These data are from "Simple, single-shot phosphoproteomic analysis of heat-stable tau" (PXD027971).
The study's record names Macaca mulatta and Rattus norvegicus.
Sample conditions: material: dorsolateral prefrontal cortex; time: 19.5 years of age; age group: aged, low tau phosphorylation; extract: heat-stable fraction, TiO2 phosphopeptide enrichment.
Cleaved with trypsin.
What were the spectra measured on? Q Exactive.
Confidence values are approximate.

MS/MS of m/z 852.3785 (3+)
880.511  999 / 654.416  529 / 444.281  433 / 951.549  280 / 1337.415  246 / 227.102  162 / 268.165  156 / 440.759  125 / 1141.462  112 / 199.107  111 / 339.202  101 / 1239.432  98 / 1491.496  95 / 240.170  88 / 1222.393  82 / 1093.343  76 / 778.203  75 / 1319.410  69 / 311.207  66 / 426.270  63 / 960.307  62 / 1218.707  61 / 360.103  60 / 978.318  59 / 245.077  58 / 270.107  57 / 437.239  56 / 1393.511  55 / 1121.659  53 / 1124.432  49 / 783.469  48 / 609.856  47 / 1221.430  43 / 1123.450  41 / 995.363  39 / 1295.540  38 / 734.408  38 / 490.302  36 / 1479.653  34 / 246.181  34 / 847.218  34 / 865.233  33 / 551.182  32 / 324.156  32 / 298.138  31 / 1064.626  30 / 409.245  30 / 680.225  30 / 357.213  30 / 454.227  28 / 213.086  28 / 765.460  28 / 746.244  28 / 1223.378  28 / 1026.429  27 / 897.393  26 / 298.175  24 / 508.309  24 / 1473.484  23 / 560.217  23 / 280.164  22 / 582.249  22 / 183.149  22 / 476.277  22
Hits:
1. KGS[Phospho]S[Phospho]EESLDEDPGLAPEPLPTVK, 99%
PTMs: phosphorylation on S3 and phosphorylation on S4 | Molecular formula: C103H169N25O46P2 | Precursor mass error: +0.3 ppm | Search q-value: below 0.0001 | Observed mass: 2554.114 Da | Stretches of unproven order: K1-E6, P16-E17, P18-L19, P20-T21, V22-K23
Identified fragments: 199.107 = internal PT | 213.086 = internal DP | 227.102 = internal PE | 245.077 = internal DE | 246.181 = y2 | 268.165 = internal PGL | 270.107 = internal DPG | 280.164 = internal PTV-18 | 298.138 = internal APE | 298.175 = internal PTV | 324.156 = internal PEP | 339.202 = internal PGLA | 360.103 = internal DED | 409.245 = internal PLPT | 426.270 = y4-18 | 437.239 = internal PEPL | 440.759 = y8(2+) | 444.281 = y4 | 476.277 = y9(2+) | 508.309 = internal PLPTV | 551.182 = b5-98 | 609.856 = y12(2+) | 654.416 = y6 | 680.225 = b6-98 | 746.244 = b13(2+) | 778.203 = b6 | 847.218 = b7-18 | 865.233 = b7 | 880.511 = y8 | 951.549 = y9 | 960.307 = b8-18 | 978.318 = b8 | 995.363 = b9-98 | 1064.626 = y10 | 1093.343 = b9 | 1121.659 = y11 | 1218.707 = y12 | 1222.393 = b10 | 1239.432 = b11-98 | 1319.410 = b11-18 | 1337.415 = b11 | 1393.511 = b13-98 | 1473.484 = b13-18 | 1491.496 = b13